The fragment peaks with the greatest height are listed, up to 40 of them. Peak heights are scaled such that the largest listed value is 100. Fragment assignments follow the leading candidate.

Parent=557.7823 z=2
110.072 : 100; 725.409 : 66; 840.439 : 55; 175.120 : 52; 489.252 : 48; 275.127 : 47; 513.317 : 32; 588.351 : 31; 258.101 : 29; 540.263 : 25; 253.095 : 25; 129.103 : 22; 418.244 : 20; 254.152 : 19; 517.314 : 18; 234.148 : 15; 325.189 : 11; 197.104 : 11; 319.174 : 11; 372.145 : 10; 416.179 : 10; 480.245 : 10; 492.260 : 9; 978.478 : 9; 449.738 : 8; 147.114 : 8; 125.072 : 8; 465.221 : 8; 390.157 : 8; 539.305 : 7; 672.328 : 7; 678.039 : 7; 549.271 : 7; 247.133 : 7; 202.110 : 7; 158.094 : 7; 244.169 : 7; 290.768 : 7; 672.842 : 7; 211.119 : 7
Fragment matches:
110.07  imm. H
158.09  y1-NH3
175.12  y1
247.13  a2
253.10  int. HD
275.13  b2
319.17  y3
372.15  b3-H2O
390.16  b3
418.24  y4
480.25  y9-H2O^2
489.25  y9^2
517.31  y5
549.27  p-NH3^2
588.35  y6
725.41  y7
840.44  y8
Assignment: HHDHAVVSGR (almost certain)
Formula: C46H71N19O14 | Precursor error: +6.5 ppm | Explained intensity: 65% | Taxon: Homo sapiens

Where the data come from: This one is from Homo sapiens. The technique used to fragment the peptides was HCD.